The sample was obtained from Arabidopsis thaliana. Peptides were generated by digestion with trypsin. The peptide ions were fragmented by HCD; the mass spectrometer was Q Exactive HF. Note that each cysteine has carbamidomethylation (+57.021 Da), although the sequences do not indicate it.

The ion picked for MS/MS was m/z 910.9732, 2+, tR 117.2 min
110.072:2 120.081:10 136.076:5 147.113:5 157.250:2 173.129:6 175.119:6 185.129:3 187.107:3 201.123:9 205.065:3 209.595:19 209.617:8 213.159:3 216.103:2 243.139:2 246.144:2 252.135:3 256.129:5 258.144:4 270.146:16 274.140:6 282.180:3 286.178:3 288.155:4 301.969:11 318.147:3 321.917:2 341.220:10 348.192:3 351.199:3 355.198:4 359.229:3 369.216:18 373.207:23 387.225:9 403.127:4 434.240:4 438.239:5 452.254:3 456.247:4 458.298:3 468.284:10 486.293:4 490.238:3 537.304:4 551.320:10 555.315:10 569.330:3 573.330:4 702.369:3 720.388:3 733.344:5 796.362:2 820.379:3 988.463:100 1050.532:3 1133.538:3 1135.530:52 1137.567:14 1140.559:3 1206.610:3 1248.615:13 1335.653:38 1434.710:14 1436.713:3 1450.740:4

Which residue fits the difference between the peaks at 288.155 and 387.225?
Observed difference: 99.070. Matching residue: valine (V). Residue mass: 99.068.

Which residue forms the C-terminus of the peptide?
R (arginine).

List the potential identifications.
ISSVVSLFPSAGWWER
Chance of being right: 0.99

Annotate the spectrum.
175.119 is y1, 490.238 is y3, 733.344 is y5, 988.463 is y8, 1135.530 is y9, 1248.615 is y10, 1335.653 is y11, 1434.710 is y12, 201.123 is b2, 288.155 is b3, 387.225 is b4, 486.293 is b5, 573.330 is b6, 270.146 is b3-H2O, 369.216 is b4-H2O, 468.284 is b5-H2O, 555.315 is b6-H2O, 173.129 is a2, 359.229 is a4, 458.298 is a5, 187.107 is internal SV, 256.129 is internal PSA, 274.140 is internal SSV, 286.178 is internal SVV, 348.192 is internal SLF, 373.207 is internal SSVV, 120.081 is immonium F

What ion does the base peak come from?
For m/z 988.463, the assignment is y8: the last 8 residues (PSAGWWER), charge 1+.

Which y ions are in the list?
y1, y3, y5, y8, y9, y10, y11 and y12.